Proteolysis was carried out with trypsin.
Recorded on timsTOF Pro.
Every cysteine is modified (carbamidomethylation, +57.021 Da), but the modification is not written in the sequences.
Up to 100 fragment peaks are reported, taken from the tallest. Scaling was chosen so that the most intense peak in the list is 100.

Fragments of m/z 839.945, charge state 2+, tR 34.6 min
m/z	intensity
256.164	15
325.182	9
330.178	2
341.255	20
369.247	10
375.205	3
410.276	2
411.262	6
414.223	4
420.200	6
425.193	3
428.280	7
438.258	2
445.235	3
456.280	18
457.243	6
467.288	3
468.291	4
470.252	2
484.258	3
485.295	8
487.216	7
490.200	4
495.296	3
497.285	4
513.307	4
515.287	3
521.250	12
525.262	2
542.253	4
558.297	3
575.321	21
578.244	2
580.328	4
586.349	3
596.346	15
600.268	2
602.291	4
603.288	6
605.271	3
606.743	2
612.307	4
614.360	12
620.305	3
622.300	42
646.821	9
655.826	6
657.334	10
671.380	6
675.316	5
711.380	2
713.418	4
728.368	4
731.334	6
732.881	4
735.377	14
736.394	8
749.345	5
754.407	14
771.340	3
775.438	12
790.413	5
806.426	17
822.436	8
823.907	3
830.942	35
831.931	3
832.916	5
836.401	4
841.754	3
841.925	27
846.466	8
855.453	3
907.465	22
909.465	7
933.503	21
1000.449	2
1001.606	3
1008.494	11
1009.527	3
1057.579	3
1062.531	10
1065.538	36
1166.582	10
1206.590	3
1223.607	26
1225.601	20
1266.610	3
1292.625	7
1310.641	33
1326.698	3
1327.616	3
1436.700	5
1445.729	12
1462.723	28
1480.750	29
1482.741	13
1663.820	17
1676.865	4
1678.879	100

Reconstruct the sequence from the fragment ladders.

Neutral precursor mass: 1677.875 Da, from m/z 839.945 at charge 2+.

In the y series, reading runs from the C-terminus and begins at water plus a proton (19.018):
y? 420.200: +401.182 = an unassigned stretch
y? 521.250: +101.050 = T
y? 622.300: +101.050 = T
y? 735.377: +113.077 = L/I
y? 806.426: +71.049 = A
y? 907.465: +101.039 = T
y? 1065.538: +158.073 = possibly A + S, or G + T
y? 1166.582: +101.044 = T
y? 1223.607: +57.025 = G
y? 1310.641: +87.034 = S
y? 1480.750: +170.109 = possibly A + V, or G + L/I
From the end of the y ladder to the whole peptide (MH+): 198.13 = perhaps V + V

Here is the b series, read from the N-terminus and starting from a proton (1.007):
b? 256.164: +255.157 = possibly R + V
b? 369.247: +113.083 = L/I
b? 456.280: +87.033 = S
b? 513.307: +57.027 = G
b? 614.360: +101.053 = T
b? 671.380: +57.020 = G
b? 1057.579: +386.199 = an unassigned stretch

Across the two ladders, b 256.164 to the complement of y 1480.750: 57.02 = G
Across the two ladders, b 671.380 to the complement of y 907.465: 101.05 = T

Sequence with mass gaps: [gap 198.13]GLSGTGTTALTT[gap 401.182]. Any L could be I.

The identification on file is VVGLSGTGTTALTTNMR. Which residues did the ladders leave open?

198.13 Da is VV, whose residues add up to 198.137.
401.182 Da is NMR, whose residues add up to 401.185.
Peptide mass: 1677.872 Da (calculated).

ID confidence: very strong, 99%
Matched peaks: 256.164 = b3, 341.255 = a4, 369.247 = b4, 420.200 = y3, 445.235 = y8-H2O^2, 456.280 = b5, 495.296 = b6-H2O, 513.307 = b6, 521.250 = y4, 596.346 = b7-H2O, 605.271 = y5-NH3, 612.307 = y12^2, 614.360 = b7, 622.300 = y5, 646.821 = y13-H2O^2, 655.826 = y13^2, 671.380 = b8, 735.377 = y6, 754.407 = b9-H2O, 790.413 = y16^2, 806.426 = y7, 830.942 = precursor-H2O^2, 855.453 = b10-H2O, 907.465 = y8, 1057.579 = b12, 1065.538 = y10, 1166.582 = y11, 1206.590 = y12-NH3, 1223.607 = y12, 1292.625 = y13-H2O, 1310.641 = y13, 1462.723 = y15-H2O, 1480.750 = y15, 1678.879 = precursor